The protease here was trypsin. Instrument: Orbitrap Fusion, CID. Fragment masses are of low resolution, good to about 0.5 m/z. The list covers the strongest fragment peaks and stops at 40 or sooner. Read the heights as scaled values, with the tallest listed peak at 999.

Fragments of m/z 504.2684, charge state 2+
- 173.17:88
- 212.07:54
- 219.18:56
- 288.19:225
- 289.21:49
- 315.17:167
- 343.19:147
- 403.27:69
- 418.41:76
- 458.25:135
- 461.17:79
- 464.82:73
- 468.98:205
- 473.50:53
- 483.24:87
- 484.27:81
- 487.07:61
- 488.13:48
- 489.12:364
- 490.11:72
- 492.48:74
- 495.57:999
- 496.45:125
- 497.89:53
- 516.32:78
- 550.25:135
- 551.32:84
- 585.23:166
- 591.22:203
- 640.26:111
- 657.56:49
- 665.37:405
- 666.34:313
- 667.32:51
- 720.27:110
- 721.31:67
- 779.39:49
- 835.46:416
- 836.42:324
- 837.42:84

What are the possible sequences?
ATGLDFDLR [secure, 99%]

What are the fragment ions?
495.57: precursor-H2O^2
835.46: y7
665.37: y5
288.19: y2
468.98: y8^2
315.17: a4
343.19: b4
458.25: b5
550.25: y4
720.27: b7
173.17: b2
418.41: y7^2
403.27: y3
721.31: b7+i
212.07: b3-H2O

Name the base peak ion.
The signal at m/z 495.57 corresponds to precursor-H2O^2, namely the whole peptide after loss of water.

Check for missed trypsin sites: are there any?
Zero.